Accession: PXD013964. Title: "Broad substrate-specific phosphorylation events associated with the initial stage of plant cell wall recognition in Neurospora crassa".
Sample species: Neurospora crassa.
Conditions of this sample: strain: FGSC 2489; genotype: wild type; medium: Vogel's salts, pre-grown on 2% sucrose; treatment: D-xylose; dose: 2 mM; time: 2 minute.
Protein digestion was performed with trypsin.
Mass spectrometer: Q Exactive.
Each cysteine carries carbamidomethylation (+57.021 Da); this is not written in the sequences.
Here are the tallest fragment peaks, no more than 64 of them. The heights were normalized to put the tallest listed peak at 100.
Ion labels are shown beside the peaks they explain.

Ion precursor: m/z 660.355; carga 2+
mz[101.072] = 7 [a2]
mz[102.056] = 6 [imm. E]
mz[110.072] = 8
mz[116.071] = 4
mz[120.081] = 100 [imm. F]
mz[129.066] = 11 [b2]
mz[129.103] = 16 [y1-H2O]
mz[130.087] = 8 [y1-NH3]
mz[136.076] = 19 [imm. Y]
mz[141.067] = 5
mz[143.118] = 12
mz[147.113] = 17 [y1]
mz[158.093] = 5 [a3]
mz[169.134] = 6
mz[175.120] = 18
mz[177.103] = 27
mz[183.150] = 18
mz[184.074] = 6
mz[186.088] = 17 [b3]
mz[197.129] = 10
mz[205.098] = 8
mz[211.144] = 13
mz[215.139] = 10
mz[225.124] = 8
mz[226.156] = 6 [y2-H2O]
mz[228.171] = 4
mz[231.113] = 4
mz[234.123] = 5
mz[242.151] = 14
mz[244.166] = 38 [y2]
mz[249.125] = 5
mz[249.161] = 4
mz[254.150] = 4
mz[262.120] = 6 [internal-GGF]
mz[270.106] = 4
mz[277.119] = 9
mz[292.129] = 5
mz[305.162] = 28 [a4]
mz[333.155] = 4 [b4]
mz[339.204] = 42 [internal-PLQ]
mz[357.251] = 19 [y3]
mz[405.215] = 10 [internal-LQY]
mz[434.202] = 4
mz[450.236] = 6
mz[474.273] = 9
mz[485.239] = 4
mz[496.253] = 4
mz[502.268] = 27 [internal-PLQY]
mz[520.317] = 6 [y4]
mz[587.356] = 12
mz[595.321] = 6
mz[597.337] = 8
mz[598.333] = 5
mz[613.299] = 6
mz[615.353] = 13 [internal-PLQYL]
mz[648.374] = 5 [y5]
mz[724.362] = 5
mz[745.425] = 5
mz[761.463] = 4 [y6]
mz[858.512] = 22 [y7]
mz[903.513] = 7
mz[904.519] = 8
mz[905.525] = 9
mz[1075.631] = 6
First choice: AGGFEPLQYLPK
Match confidence: 0.99
Calculated monoisotopic mass: 1318.6921 Da; Bond coverage: 10 of 11; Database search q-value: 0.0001; Protein: 5-methyltetrahydropteroyltriglutamate-homocysteine methyltransferase (NCU08434, Q1K8P1); Protein positions: 302-313; Measured neutral mass: 1318.695 Da; Order not shown by the fragments: A1-G2